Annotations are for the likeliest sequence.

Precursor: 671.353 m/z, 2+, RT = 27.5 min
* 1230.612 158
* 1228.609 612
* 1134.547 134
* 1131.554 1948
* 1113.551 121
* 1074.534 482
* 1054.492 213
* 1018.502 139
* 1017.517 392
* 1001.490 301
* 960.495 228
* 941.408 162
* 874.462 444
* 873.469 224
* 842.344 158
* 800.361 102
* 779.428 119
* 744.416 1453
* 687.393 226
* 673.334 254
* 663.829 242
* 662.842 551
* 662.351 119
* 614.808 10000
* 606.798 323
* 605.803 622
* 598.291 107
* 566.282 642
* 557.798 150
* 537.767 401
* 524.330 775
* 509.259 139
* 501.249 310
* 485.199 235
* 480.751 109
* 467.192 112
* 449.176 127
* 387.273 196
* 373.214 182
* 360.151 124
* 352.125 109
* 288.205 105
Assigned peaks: 288.205: y2, 387.273: y3, 524.330: y4, 687.393: y5, 744.416: y6, 873.469: y7, 960.495: y8, 480.751: y8^2, 1017.517: y9, 509.259: y9^2, 1074.534: y10, 537.767: y10^2, 1131.554: y11, 566.282: y11^2, 1228.609: y12, 614.808: y12^2, 598.291: b7, 1054.492: b11, 1113.551: y11-H2O, 605.803: y12-H2O^2, 800.361: b9-H2O, 662.351: parent-H2O^2, 662.842: parent-NH3^2, 485.199: int. PGGGSE
Ranked matches:
  IPGGGSEGYHVLR, probability 99%
Modified residues: none; Monoisotopic mass: 1340.6837 Da; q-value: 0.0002

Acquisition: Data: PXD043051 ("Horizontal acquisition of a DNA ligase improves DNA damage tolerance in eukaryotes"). The sample was taken from Adineta vaga. Sample conditions: material: whole animal soluble protein extract. Digestion: trypsin. Instrument used: timsTOF Pro.